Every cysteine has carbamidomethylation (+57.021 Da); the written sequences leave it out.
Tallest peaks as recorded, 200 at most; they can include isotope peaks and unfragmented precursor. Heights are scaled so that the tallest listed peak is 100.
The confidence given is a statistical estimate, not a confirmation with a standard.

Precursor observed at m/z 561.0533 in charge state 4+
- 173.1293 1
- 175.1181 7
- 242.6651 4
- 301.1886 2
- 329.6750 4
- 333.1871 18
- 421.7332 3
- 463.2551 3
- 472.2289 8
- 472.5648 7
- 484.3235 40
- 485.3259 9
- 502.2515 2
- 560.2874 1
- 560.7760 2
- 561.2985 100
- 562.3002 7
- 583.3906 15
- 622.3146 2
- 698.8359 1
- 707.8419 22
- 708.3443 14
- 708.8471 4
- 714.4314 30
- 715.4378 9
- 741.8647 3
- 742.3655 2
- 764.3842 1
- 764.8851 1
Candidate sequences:
1. HGAVHVGIATQGDNGLMVPVLR | 0.90
Chemical formula: C97H161N31O28S
Calculated mass: 2240.1848 Da
Share of listed intensity explained: 58%
Cleavages seen: 9 of 21
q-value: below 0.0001
Neutral mass: 2240.184 Da
Order not fixed by the main ion series: H1-H5, V6-G7, I8-A9, T10-D13, N14-G15, P19-L21
Fragment ions: 175.1181 -> y1, 242.6651 -> y4 2+, 329.6750 -> b7 2+, 421.7332 -> b9 2+, 463.2551 -> b10-H2O 2+, 472.2289 -> b15 3+, 472.5648 -> b15 3+ 13C, 484.3235 -> y4, 485.3259 -> y4 13C, 502.2515 -> b5, 583.3906 -> y5, 622.3146 -> b13 2+, 698.8359 -> b15-H2O 2+, 707.8419 -> b15 2+, 708.3443 -> b15 2+ 13C, 708.8471 -> b15 2+ 13C2, 714.4314 -> y6, 715.4378 -> y6 13C, 764.3842 -> b16 2+, 764.8851 -> b16 2+ 13C

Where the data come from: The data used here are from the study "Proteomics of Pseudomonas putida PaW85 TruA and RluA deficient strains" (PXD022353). Taxon: Pseudomonas putida KT2440. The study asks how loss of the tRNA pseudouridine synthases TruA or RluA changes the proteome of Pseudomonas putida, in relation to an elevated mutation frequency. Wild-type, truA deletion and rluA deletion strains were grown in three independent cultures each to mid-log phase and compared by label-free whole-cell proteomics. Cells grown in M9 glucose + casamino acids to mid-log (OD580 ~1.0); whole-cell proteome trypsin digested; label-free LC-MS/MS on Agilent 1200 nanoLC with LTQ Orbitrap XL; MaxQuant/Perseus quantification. Recorded for this sample: strain: PaW85 (KT2440 isogenic); material: whole cells; genotype: wild type; medium: M9 glucose + casamino acids; time: mid-log phase. Digestion: trypsin. Data were collected on LTQ Orbitrap XL.